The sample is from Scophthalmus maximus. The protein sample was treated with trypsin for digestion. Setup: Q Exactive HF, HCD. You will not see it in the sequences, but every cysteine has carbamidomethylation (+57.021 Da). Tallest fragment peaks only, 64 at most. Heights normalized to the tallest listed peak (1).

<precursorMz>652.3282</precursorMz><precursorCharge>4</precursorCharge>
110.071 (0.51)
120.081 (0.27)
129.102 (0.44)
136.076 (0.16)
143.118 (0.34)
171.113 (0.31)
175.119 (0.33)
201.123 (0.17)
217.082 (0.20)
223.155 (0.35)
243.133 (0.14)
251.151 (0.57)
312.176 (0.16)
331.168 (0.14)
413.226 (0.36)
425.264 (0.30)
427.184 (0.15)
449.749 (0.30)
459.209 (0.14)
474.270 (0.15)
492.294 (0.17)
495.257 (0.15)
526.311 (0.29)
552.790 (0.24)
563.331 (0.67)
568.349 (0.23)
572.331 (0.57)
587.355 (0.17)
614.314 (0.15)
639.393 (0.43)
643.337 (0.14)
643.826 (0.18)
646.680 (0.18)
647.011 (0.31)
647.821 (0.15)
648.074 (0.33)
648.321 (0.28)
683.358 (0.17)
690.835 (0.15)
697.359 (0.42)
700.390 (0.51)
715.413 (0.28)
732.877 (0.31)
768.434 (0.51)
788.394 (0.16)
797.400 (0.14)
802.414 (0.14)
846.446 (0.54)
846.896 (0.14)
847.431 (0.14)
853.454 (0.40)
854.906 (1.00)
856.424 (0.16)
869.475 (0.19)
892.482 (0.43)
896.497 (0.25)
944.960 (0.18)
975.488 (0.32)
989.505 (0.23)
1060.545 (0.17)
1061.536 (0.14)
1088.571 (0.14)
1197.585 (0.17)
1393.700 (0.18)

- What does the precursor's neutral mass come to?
  2605.284 Da [(m/z − 1.00728) × 4].

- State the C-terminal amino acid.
  Arginine [R].

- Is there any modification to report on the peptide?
  No, nothing to report.

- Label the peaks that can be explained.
  175.119 y(1)
312.176 y(2)
425.264 y(3)
572.331 y(4)
700.390 y(5)
449.749 y(7)++
690.835 y(11)++
614.314 b(5)
732.877 b(12)++
797.400 b(13)++
854.906 b(14)++
683.358 y(5)-NH3
120.081 b(2)-H2O++
788.394 b(13)-H2O++
944.960 b(16)-H2O++
647.821 p-H2O++++
648.074 p-NH3++++
110.071 imm(H)
648.321 p-NH3++++ M+1

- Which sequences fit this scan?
  KQDIELEQLEHTEDPTQFLHR (firm)
Likely interfering peptide: HLLQAPVDDAQELLHTR/3 at m/z 652.68, with b(2) 251.151, y(3) 413.226, b(4) 492.294, y(4) 526.311, b(5) 563.331, y(5) 639.393, y(6) 768.434, y(7) 896.497, b(9) 989.505, b(10) 1060.545, y(10) 1197.585, y(12) 1393.700